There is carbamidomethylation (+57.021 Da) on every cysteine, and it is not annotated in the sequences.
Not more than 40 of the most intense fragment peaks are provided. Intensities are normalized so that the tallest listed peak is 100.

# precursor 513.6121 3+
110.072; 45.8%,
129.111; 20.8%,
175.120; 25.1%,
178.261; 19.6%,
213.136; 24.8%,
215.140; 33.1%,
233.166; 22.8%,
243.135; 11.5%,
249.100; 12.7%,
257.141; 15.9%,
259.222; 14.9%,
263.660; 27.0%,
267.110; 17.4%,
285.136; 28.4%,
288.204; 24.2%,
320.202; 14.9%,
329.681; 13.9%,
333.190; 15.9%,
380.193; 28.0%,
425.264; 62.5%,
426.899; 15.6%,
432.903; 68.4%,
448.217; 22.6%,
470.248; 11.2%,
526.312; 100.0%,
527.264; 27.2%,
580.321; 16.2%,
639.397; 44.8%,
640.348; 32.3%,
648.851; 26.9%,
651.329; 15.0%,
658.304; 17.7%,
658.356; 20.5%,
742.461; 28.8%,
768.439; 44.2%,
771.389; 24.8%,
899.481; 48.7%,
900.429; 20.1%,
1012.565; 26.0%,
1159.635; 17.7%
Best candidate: LEHFIMELTHLR [secure]
PTMs: none
Chemical formula: C70H111N19O18S
Mass error: +4.5 ppm
Explained intensity: 76%
Bond coverage: 10 of 11
Organism: Rhizobium etli
Measured neutral mass: 1537.814 Da
Residues the ladder does not order: L1-E2
Fragment annotation:
mz,ion
110.072,H immonium
175.120,y1
213.136,y3²⁺
215.140,a2
243.135,b2
257.141,internal HF-CO
263.660,y4²⁺
285.136,internal HF
288.204,y2
320.202,y5²⁺
380.193,b3
425.264,y3
432.903,y10³⁺
526.312,y4
527.264,b4
580.321,y9²⁺
639.397,y5
640.348,b5
648.851,y10²⁺
768.439,y6
771.389,b6
899.481,y7
900.429,b7
1012.565,y8
1159.635,y9
Likely also present: EHVWVIDPIDGTR/3 at m/z 512.93, with b2 267.110, y3 333.190, y4 448.217, b5 651.329, y6 658.356

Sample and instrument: The origin of the sample is Rhizobium etli CFN 42. Experimental condition: strain: CFN42; material: bacteroids from root nodules; setting: symbiosis with Phaseolus vulgaris; time: 18 days post-inoculation. The enzyme used for digestion was trypsin. Instrument = LTQ; fragmentation = HCD.